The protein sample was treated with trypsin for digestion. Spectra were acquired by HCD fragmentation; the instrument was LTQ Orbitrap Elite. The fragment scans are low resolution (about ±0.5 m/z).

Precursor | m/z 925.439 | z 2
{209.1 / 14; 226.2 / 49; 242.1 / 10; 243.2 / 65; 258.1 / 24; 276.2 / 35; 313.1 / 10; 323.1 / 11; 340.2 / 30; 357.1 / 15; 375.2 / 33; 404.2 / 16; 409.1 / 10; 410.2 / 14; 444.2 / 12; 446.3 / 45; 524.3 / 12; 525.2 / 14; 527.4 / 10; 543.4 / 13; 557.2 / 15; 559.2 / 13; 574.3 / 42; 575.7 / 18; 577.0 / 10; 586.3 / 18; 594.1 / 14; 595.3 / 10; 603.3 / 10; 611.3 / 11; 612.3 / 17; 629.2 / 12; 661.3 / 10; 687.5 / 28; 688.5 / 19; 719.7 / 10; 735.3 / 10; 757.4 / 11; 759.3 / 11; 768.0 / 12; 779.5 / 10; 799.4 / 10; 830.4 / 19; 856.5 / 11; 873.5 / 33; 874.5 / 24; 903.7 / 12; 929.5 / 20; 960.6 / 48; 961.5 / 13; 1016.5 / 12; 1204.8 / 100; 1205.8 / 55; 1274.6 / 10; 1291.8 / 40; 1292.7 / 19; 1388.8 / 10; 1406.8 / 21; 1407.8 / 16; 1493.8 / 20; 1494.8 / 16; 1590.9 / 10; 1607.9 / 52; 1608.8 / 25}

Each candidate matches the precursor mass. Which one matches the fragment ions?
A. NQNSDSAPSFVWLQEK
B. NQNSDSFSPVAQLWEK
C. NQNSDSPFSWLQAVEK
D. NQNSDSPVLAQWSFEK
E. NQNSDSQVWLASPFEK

C, i.e. NQNSDSPFSWLQAVEK. b and y ions matched to peaks: 12 for A, 14 for B, 17 for C, 11 for D and 12 for E.

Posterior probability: 99%
Peaks accounted for:
b2-17: 226.2
b2: 243.2
y2: 276.2
b3-17: 340.2
b3: 357.1
y3: 375.2
b4: 444.2
y4: 446.3
b5: 559.2
y5: 574.3
y6: 687.5
y7-17: 856.5
y7: 873.5
y7 M+1: 874.5
y8: 960.6
y8 M+1: 961.5
y10: 1204.8
y10 M+1: 1205.8
y11: 1291.8
y11 M+1: 1292.7
y12-18: 1388.8
y12: 1406.8
y12 M+1: 1407.8
y13: 1493.8
y13 M+1: 1494.8
y14: 1607.9
y14 M+1: 1608.8